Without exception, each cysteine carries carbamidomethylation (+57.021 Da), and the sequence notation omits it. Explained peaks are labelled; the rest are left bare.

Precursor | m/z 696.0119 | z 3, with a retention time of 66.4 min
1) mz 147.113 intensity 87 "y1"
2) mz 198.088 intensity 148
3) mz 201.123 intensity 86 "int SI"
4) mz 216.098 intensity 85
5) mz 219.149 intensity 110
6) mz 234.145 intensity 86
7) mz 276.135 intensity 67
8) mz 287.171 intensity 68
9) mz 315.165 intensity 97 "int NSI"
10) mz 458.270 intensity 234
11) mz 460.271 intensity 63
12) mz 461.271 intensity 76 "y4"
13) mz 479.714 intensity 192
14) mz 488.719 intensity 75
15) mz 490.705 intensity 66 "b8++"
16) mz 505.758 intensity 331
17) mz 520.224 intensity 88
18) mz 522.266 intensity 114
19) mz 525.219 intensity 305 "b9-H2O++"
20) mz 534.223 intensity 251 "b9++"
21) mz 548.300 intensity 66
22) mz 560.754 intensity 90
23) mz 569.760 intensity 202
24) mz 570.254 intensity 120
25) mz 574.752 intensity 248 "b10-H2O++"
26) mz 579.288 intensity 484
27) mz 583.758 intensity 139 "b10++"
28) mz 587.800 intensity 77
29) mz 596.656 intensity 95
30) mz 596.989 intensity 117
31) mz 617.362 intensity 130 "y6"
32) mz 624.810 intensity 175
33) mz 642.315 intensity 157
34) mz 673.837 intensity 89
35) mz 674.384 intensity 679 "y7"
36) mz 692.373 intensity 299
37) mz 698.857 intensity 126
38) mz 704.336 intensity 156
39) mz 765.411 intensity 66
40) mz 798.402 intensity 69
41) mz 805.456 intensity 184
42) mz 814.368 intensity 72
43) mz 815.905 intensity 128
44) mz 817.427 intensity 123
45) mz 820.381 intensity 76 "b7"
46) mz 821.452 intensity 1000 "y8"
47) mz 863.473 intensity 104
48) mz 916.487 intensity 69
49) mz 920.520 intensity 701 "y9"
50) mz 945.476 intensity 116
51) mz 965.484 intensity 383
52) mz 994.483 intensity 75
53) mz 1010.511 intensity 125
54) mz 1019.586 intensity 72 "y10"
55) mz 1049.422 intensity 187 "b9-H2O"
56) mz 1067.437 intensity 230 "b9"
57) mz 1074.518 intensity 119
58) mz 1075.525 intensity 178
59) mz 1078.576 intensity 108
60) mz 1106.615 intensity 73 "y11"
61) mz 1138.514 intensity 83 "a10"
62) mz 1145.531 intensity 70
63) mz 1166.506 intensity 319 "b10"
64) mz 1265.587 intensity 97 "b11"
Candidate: VGYRCPSCSVVFGGVNSIK
Confidence: near certain, 99%
Molecular formula: C90H144N26O27S2 | Monoisotopic mass: 2085.0136 Da | Error: +0.1 ppm | Intensity explained: 46% | Protein match: Zinc finger protein 687 (ZNF687, Q8N1G0) | Residues: 762-780 | Taxon: Homo sapiens | Precursor neutral mass: 2085.014 Da | Residues the ladder does not order: V1-S7, G14-V15, N16-I18

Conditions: The biological material was derived from Homo sapiens. The proteins were cleaved with trypsin. Fragmentation technique: HCD.